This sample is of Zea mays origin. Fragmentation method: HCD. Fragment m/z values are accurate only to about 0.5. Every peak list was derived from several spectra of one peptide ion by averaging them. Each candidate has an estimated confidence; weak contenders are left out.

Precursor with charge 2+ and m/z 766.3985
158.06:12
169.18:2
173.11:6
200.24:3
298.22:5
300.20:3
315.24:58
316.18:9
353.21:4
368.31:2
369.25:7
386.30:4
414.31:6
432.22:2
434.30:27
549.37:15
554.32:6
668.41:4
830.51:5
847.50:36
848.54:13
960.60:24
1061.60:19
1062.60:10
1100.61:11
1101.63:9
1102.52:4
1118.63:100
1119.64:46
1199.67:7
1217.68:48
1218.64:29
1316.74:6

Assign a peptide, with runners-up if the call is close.
1) TNVVGTLNLADVC(+57.02)R (0.99)

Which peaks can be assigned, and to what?
b3-NH3+ at 298.22 | b3+ at 315.24 | a4+ at 386.30 | b4+ at 414.31 | y3+ at 434.30 | y4+ at 549.37 | b6-H2O+ at 554.32 | b7-NH3+ at 668.41 | y7-NH3+ at 830.51 | y7+ at 847.50 | y7+ M+1 at 848.54 | y8+ at 960.60 | y9+ at 1061.60 | y9+ M+1 at 1062.60 | y10-H2O+ at 1100.61 | y10+ at 1118.63 | y10+ M+1 at 1119.64 | y11-H2O+ at 1199.67 | y11+ at 1217.68 | y11+ M+1 at 1218.64 | y12+ at 1316.74

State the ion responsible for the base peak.
m/z 1118.63 is y10+: the last 10 residues (GTLNLADVCR), charge 1+.

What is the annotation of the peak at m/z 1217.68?
The m/z 1217.68 peak is y11+, meaning the last 11 residues (VGTLNLADVCR), charge 1+.

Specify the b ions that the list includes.
b3 and b4.